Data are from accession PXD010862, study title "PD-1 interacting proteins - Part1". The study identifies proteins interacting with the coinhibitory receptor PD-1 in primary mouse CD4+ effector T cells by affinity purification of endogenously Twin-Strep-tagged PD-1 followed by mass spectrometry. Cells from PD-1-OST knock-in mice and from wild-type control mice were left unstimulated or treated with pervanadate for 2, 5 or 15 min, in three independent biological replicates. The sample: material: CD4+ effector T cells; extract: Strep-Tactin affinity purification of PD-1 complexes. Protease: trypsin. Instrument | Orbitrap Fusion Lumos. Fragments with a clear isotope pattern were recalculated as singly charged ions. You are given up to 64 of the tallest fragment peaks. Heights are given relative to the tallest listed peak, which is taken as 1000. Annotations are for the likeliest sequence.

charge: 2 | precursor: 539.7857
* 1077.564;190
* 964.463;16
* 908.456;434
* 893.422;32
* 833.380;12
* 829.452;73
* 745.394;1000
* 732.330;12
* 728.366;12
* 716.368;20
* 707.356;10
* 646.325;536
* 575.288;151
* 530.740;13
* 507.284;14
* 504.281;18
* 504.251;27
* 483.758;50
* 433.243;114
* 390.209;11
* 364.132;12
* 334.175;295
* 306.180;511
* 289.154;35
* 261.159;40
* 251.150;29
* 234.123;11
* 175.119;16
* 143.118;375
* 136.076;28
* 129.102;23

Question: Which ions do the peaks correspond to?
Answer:
ion	m/z
imm Y	136.08
a1	143.12
y1	175.12
a2	306.18
b2	334.18
y4	390.21
b3	433.24
y5	504.25
b4	504.28
y6	575.29
y7	646.33
y8-NH3	728.37
y8	745.39
y9	908.46

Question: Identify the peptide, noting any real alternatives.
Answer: (cam)-IYVAANSGAR (prob. 85%)

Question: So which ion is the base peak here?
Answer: The peak at m/z 745.394 belongs to y8, i.e. the last 8 residues (VAANSGAR), charge 1+.